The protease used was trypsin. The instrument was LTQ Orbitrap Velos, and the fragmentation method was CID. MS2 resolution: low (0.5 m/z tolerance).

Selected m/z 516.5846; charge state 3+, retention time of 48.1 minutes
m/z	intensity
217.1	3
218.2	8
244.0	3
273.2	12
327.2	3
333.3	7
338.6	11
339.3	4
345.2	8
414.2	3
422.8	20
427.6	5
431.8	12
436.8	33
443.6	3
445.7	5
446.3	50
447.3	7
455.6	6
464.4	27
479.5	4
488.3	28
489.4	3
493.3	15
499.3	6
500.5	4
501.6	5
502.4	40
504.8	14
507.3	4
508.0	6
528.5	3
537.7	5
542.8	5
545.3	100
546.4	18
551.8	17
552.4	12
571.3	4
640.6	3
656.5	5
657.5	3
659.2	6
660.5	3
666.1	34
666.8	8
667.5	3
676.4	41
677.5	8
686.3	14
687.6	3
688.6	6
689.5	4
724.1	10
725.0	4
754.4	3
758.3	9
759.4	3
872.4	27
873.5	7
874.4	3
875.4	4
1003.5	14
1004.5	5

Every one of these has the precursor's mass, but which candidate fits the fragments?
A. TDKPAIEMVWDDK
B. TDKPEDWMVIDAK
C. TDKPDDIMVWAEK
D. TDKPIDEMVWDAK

Option B, TDKPEDWMVIDAK. Matches (b and y ions) = 6 for A, 20 for B, 5 for C and 6 for D.

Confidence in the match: very strong, 99%
Matched peaks:
545.3  y5
446.3  y4
676.4  y6
502.4  b8 2+
666.1  b11 2+ or y11 2+
436.8  b7 2+
872.4  b7
422.8  y7-H2O 2+
546.4  y5 isotope
551.8  b9 2+
493.3  b8-H2O 2+
1003.5  b8
686.3  b6
431.8  y7 2+
273.2  y5 2+
338.6  y6 2+
724.1  y12 2+
677.5  y6 isotope
345.2  b3
218.2  y2
447.3  y4 isotope
873.5  b7 isotope
333.3  y3
1004.5  b8 isotope
571.3  b5
327.2  b3-H2O
217.1  b2